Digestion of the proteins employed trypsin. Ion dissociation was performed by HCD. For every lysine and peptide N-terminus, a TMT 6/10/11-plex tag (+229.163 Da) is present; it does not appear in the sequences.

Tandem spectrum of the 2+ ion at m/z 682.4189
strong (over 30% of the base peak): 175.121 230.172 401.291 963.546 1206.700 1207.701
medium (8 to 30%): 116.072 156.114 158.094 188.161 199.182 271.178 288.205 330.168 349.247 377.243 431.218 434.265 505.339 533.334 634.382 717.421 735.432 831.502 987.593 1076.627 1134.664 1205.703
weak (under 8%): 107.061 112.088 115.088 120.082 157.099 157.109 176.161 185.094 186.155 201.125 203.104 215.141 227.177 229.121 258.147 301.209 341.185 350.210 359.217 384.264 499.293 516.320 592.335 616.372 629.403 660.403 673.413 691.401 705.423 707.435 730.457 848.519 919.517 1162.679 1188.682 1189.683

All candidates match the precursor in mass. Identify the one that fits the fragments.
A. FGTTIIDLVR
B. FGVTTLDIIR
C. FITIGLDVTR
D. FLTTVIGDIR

B fits best.

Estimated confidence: very high
Ion assignments:
mz,ion
112.09,Imm-R-NH3
120.08,Imm-F
157.10,GV internal
157.11,y1-H2O
158.09,y1-NH3
175.12,y1
185.09,TT-H2O internal
199.18,II-CO internal
201.13,VT internal
203.10,TT internal
215.14,TL internal
227.18,II internal
229.12,LD internal
230.17,whole tag
258.15,GVT internal
271.18,y2-NH3
288.21,y2
330.17,TLD internal
349.25,a1
377.24,b1
384.26,y3-NH3
401.29,y3
431.22,TTLD internal
434.27,b2
499.29,y4-NH3
505.34,a3
516.32,y4
533.33,b3
616.37,b4-H2O
629.40,y5
634.38,b4
673.41,parent-H2O(2+)
707.44,a5
717.42,b5-H2O
730.46,y6
735.43,b5
831.50,y7
848.52,b6
963.55,b7
987.59,y9
1076.63,b8